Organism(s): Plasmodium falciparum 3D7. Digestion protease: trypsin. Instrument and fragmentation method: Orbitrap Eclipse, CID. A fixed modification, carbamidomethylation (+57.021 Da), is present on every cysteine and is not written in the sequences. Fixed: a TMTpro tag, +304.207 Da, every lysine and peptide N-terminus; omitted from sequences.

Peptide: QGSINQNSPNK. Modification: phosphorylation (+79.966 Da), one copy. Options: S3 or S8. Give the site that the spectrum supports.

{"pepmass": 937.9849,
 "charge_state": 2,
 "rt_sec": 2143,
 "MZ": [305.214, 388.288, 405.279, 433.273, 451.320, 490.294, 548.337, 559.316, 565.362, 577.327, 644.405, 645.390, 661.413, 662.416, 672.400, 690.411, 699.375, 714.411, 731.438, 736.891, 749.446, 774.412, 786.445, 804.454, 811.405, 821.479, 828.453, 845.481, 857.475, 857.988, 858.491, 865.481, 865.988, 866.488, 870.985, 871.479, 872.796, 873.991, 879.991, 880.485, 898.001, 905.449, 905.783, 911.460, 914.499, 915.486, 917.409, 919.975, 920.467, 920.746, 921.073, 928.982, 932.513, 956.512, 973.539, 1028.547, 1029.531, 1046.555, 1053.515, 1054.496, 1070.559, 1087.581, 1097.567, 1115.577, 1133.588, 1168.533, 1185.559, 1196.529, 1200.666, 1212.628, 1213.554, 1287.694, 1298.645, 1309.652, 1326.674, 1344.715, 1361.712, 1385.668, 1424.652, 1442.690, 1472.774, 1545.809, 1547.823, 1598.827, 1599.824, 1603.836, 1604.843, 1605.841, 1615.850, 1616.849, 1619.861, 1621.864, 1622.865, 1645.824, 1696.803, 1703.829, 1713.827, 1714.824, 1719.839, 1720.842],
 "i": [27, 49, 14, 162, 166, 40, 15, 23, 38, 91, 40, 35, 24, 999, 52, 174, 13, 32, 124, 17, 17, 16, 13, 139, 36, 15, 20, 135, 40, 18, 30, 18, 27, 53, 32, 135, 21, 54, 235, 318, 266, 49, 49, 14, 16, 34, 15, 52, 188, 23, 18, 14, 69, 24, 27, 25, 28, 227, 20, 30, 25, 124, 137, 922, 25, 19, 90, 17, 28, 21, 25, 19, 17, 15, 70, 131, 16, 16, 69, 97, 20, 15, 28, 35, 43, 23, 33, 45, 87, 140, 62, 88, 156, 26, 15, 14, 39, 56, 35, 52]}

With the modification on S8 there is a fit to b4 at 690.411, b5 at 804.454 and b7 at 1046.555; with it on S3 there is not. The answer is S8, corresponding to QGSINQNS[+79.9663]PNK.

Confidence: 99%
What each peak is:
- y1, 451.320
- y2, 565.362
- y3, 662.416
- y7, 1185.559
- y8, 1298.645
- y9, 1385.668
- y10, 1442.690
- b1, 433.273
- b2, 490.294
- b3, 577.327
- b4, 690.411
- b5, 804.454
- b6, 932.513
- b7, 1046.555
- b8, 1213.554
- b10, 1424.652
- y2-NH3, 548.337
- y3-H2O, 644.405
- y3-NH3, 645.390
- y4-H3PO4, 731.438
- y4-H2O, 811.405
- y5-H3PO4, 845.481
- y6-H3PO4, 973.539
- y6-H2O, 1053.515
- y6-NH3, 1054.496
- y7-H3PO4, 1087.581
- y7-NH3, 1168.533
- y8-H3PO4, 1200.666
- y9-H3PO4, 1287.694
- y10-H3PO4, 1344.715
- b3-H2O, 559.316
- b4-H2O, 672.400
- b5-H2O, 786.445
- b6-H2O, 914.499
- b6-NH3, 915.486
- b7-H2O, 1028.547
- b7-NH3, 1029.531
- b8-H3PO4, 1115.577
- b8-NH3, 1196.529
- b9-H3PO4, 1212.628
- b10-H3PO4, 1326.674
- a1, 405.279
- p-H2O²⁺, 928.982
- whole tag, 305.214